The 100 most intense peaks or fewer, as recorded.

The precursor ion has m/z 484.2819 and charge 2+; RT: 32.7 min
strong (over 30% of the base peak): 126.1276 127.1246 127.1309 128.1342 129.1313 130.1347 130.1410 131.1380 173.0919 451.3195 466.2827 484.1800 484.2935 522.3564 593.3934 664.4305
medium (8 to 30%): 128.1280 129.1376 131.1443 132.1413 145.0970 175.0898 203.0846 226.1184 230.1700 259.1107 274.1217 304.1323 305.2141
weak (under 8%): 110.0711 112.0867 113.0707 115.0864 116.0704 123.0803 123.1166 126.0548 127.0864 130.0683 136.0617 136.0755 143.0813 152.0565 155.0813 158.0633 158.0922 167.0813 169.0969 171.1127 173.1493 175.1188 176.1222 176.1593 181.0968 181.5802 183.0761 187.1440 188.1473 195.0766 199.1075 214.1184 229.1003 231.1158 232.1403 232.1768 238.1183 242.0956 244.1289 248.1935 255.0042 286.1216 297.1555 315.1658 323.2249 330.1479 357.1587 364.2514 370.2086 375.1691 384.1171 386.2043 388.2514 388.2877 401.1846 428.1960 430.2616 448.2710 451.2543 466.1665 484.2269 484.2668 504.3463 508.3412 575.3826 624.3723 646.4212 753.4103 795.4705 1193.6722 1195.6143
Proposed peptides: {"TAMAAAK[TMTpro]": "98%"}
Precursor error: -0.0 ppm
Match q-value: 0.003
Source protein: Large ribosomal subunit protein eL24 (Rpl24, Q8BP67)
Location: 125-131
Taxon: Mus musculus
Labelled peaks: y1 at 451.3195 | y2 at 522.3564 | y3 at 593.3934 | y4 at 664.4305 | y5 at 795.4705 | b2 at 173.0919 | b3 at 304.1323 | b4 at 375.1691 | y2-H2O at 504.3463 | y3-H2O at 575.3826 | y4-H2O at 646.4212 | b2-H2O at 155.0813 | b3-H2O at 286.1216 | b4-H2O at 357.1587 | b5-H2O at 428.1960 | a2 at 145.0970 | int(AA-CO) at 115.0864 | int(AA) at 143.0813 | int(AM-CO) at 175.0898 | int(AM) at 203.0846 | int(AAA) at 214.1184 | int(AMA) at 274.1217 | whole tag at 305.2141 | reporter ion at 126.1276 | reporter ion at 127.1246 | reporter ion at 127.1309 | reporter ion at 128.1280 | reporter ion at 128.1342 | reporter ion at 129.1313 | reporter ion at 129.1376 | reporter ion at 130.1347 | reporter ion at 130.1410 | reporter ion at 131.1380 | reporter ion at 131.1443 | reporter ion at 132.1413

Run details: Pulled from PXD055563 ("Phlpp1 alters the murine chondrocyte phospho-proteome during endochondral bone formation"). Organism: Mus musculus. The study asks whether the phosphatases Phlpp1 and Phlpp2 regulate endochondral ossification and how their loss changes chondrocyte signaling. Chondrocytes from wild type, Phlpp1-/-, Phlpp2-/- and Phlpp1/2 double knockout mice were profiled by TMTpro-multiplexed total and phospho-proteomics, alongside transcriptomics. Recorded for this sample: material: chondrocytes; extract: phosphopeptide enriched (Fe-NTA); fraction: 08. Digestion protease: trypsin. Analysis was carried out on Orbitrap Fusion Lumos.